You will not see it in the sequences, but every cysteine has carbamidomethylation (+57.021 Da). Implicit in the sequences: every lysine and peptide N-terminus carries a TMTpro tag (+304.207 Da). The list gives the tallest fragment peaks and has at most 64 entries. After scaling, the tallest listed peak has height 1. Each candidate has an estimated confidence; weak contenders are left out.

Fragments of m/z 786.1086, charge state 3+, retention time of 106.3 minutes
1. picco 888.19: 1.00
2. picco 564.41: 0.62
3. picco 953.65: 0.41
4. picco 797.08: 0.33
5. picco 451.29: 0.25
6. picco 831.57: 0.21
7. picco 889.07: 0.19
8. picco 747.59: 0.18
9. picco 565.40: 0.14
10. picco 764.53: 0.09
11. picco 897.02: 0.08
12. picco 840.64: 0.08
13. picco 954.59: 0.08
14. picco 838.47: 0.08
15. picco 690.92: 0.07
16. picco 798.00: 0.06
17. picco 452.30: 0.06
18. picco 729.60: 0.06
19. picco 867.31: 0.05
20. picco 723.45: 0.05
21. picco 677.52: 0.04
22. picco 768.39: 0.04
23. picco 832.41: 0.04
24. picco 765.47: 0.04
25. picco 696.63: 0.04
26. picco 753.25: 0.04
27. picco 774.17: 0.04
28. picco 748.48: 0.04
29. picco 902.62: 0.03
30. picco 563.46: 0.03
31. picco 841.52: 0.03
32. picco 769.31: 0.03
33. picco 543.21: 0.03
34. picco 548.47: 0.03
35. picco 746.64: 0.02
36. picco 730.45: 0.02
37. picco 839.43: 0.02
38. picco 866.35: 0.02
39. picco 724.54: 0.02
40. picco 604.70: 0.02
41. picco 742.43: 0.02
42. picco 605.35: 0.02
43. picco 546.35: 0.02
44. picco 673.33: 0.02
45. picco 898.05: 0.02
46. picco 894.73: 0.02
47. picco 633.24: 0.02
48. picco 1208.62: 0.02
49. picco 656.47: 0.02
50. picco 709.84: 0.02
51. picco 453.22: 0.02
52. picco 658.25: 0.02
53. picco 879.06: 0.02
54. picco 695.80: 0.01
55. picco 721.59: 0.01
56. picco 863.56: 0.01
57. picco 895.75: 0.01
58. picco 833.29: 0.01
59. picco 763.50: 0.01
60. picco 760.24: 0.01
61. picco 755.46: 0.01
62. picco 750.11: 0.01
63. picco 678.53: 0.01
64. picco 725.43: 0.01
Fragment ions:
* 451.29 = y1
* 452.30 = y1 M+1
* 564.41 = y2
* 565.40 = y2 M+1
* 677.52 = y3
* 678.53 = y3 M+1
* 690.92 = b10^2
* 723.45 = b4
* 724.54 = b4 M+1
* 747.59 = b11^2 or y4-NH3
* 764.53 = y4
* 765.47 = y4 M+1
* 797.08 = b12^2
* 831.57 = b13-H2O^2
* 838.47 = b5
* 839.43 = b5 M+1
* 840.64 = b13^2
* 888.19 = b14-H2O^2
* 897.02 = b14^2
* 953.65 = b15^2
* 1208.62 = b8
Shortlist:
#1 GDFVDPCLGDLVSILK (prob. 99%)
Theoretical neutral mass: 2355.3005 Da; Explained intensity: 75%; Backbone bonds with an ion: 8 of 15; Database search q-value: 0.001; Measured neutral mass: 2355.304 Da; Residues whose order the peaks leave open: G1-V4, P6-L8, G9-D10, L11-V12

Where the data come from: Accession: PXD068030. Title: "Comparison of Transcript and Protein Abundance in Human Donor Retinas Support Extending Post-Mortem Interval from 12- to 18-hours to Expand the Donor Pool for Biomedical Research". Derived from Homo sapiens. Enzymatic digestion was performed using trypsin. The spectra come from Orbitrap Eclipse, and fragmentation was by CID. Fragments were measured at unit resolution, so match them within 0.5 m/z.